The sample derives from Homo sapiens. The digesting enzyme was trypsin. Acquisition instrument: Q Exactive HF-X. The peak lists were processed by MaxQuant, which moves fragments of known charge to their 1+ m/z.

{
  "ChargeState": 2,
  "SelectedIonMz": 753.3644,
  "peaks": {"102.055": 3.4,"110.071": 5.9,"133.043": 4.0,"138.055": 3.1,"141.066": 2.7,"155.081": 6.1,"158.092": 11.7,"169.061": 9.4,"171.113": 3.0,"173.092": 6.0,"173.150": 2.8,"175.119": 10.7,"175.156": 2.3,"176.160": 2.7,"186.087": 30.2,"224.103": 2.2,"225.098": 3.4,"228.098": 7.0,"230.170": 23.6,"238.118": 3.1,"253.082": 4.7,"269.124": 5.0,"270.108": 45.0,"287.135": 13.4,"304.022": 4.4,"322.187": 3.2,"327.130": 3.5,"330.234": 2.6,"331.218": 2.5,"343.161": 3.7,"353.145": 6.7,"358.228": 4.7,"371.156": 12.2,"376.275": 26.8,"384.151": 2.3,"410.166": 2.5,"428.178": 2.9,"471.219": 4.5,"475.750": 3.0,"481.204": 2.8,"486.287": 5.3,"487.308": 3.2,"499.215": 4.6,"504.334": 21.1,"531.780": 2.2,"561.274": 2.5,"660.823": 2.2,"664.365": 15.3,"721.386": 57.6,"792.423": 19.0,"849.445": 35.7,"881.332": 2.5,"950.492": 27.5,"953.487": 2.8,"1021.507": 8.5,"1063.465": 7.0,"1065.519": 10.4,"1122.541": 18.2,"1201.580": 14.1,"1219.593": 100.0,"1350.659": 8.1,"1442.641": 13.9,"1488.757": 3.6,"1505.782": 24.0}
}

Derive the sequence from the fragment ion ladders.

The precursor's neutral mass is 1504.714 Da, given m/z 753.3644 and charge 2+.

Beginning at water plus a proton (19.018), read the y ions from the C-terminus:
y1 376.275: +357.257 = K(+229.16)
y2 504.334: +128.059 = Q
y3 664.365: +160.031 = C(+57.02)
y4 721.386: +57.021 = G
y5 792.423: +71.037 = A
y6 849.445: +57.022 = G
y7 950.492: +101.047 = T
y8 1065.519: +115.027 = D
y9 1122.541: +57.022 = G
y10 1219.593: +97.052 = P
From the last y ion to the intact peptide (MH+): 286.13 = unidentified residues

b ladder, starting at 1.007 for a proton, read from the N-terminus:
b2 186.087: +185.080 = possibly A + N, or G + Q (order not shown)
b3 287.135: +101.048 = T

Result: {185.080}TPGDTGAGC[Carbamidomethyl]QK[TMT6plex], incomplete where a mass is shown.

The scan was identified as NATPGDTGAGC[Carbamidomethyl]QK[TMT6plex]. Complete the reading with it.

- NA: calculated 185.080, observed 185.080
Peptide mass: 1504.714 Da (calculated).

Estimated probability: 99%
Peak labels: y1 = 376.275, y2 = 504.334, y3 = 664.365, y4 = 721.386, y5 = 792.423, y6 = 849.445, y7 = 950.492, y7++ = 475.750, y8 = 1065.519, y9 = 1122.541, y10 = 1219.593, y11++ = 660.823, b2 = 186.087, b3 = 287.135, y2-NH3 = 487.308, y10-H2O = 1201.580, b2-NH3 = 169.061, b3-H2O = 269.124, b3-NH3 = 270.108, a2 = 158.092, internal-PG = 155.081, internal-AT = 173.092, internal-TPGD = 371.156, internal-PGDTG = 428.178, internal-PGDTGA = 499.215, Imm-C(cam) = 133.043, whole tag = 230.170